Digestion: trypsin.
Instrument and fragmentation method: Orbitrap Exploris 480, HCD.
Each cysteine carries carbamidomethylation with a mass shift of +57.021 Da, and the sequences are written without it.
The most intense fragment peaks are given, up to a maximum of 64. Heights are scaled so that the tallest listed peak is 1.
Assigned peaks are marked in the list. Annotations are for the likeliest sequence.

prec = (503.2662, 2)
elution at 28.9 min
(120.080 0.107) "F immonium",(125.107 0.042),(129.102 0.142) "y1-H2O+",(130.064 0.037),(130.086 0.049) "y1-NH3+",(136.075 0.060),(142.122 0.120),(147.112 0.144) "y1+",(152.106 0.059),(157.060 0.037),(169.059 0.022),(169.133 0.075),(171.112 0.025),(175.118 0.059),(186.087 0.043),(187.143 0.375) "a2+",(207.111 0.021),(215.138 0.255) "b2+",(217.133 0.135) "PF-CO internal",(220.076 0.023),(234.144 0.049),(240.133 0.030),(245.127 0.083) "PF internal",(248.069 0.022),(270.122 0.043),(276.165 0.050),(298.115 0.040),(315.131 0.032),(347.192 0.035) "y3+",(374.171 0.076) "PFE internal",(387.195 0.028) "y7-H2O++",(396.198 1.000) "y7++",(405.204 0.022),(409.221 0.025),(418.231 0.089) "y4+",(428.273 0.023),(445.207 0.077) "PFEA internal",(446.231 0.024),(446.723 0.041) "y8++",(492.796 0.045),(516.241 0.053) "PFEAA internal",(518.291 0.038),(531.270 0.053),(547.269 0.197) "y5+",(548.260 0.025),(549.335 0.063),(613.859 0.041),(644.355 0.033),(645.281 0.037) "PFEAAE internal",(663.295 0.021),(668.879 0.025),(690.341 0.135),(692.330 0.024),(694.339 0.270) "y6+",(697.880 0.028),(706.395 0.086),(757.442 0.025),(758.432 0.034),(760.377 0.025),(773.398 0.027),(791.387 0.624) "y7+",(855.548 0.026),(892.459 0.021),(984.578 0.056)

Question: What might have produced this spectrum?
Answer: LTPFEAAEK
Estimated confidence: 99%

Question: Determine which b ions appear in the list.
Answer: b2.

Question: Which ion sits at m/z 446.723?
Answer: Ion: y8++. m/z: 446.723. Corresponds to the last 8 residues (TPFEAAEK), charge 2+.

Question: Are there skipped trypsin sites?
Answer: No missed sites.